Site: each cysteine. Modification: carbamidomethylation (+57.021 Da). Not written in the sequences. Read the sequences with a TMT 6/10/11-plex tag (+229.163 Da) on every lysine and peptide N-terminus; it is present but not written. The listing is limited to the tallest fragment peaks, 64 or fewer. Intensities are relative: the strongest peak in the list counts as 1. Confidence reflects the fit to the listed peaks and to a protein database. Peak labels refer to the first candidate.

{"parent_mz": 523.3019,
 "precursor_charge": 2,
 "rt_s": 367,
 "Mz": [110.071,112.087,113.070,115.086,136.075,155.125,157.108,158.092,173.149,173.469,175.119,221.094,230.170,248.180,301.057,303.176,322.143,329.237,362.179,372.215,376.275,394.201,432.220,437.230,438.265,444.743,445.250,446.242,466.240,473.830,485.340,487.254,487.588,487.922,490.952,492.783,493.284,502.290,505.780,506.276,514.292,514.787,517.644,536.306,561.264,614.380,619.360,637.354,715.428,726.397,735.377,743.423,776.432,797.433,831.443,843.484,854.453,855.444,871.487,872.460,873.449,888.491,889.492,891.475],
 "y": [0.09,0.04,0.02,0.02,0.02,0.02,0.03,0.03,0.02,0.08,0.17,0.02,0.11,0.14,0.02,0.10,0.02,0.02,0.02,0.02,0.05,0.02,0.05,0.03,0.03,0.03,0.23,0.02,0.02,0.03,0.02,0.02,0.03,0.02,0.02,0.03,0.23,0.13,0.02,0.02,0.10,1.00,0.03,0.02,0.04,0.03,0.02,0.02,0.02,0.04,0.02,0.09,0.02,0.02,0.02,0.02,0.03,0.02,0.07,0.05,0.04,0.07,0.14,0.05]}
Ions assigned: 175.119 (y1 +R), 303.176 (y3 +AG), 432.220 (y4 +E), 561.264 (y5 +E), 329.237 (b1 +V), 485.340 (b2 +R), 614.380 (b3 +E), 743.423 (b4 +E), 372.215 (b4^2), 871.487 (b6 +AG), 157.108 (y1-H2O), 158.092 (y1-NH3), 726.397 (b4-NH3), 797.433 (b5-NH3), 854.453 (b6-NH3), 715.428 (a4), 843.484 (a6), 514.292 (precursor-H2O^2), 514.787 (precursor-NH3^2), 112.087 (immonium R-NH3), 230.170 (cleaved tag)
Peptide call: VREEAGR
P(correct): 98%
Runners-up: none found
Mods: only the fixed ones | Error: +1.3 ppm | Bonds covered: 5 of 6 | Protein match: Probable endonuclease LCL3 (CTHT_0013430, G0S1F7) | Neutral mass: 1044.589 Da | Order not shown by the fragments: A5-G6

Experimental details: The material is from Thermochaetoides thermophila. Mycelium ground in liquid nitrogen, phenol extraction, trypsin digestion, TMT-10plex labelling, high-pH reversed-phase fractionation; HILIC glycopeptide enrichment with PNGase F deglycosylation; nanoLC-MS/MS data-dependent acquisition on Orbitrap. Sample conditions: strain: CGMCC 3.17990; material: mycelium; medium: CCM medium; time: 3 days growth; temperature: 30, 50 and 55 °C mixed in one TMT set; fraction: 4. The protease here was trypsin. Run on Q Exactive Plus, fragmented with HCD.